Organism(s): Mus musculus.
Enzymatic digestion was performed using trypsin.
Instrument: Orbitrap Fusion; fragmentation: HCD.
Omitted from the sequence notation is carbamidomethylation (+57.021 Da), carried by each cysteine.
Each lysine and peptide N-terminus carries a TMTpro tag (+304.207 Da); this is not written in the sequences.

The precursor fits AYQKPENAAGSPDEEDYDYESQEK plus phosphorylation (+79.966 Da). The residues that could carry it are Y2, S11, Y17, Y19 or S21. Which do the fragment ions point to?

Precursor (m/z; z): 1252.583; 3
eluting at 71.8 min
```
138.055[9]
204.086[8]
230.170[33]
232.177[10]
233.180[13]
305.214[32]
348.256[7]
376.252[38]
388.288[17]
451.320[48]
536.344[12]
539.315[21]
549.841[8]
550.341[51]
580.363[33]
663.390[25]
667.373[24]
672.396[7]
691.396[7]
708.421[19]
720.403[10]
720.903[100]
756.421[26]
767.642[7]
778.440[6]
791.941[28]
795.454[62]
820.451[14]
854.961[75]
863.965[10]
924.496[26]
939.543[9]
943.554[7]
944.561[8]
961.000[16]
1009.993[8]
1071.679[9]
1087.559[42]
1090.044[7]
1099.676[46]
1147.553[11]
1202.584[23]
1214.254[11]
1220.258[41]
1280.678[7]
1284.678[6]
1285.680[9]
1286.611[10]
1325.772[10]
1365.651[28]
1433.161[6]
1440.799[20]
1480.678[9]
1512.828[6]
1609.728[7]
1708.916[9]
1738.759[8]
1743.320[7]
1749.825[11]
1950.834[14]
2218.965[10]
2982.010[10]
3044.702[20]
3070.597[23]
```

A fit to y8 at 1365.651, y9 at 1480.678 and y13 at 1950.834 is obtained with S11 and not with Y17. Modification at S11 explains y6 at 1087.559, y7 at 1202.584 and y8 at 1365.651; modification at Y19 does not. The signal assigned to b4(2+) at 550.341, b6(2+) at 663.390 and b4 at 1099.676 is compatible with S11 and not with Y2. With the modification at S11, the peptide reads AYQKPENAAGS(ph)PDEEDYDYESQEK.

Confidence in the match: near certain
Identified fragments:
305.214 tag ion
348.256 a1
376.252 b1
451.320 y1
539.315 b2
550.341 b4(2+)
580.363 y2
663.390 b6(2+)
667.373 b3
691.396 y3-NH3
708.421 y3
720.403 b7(2+)
795.454 y4
924.496 y5
1071.679 a4
1087.559 y6
1099.676 b4
1202.584 y7
1325.772 b6
1365.651 y8
1480.678 y9
1609.728 y10
1738.759 y11
1950.834 y13
2218.965 y17-H3PO4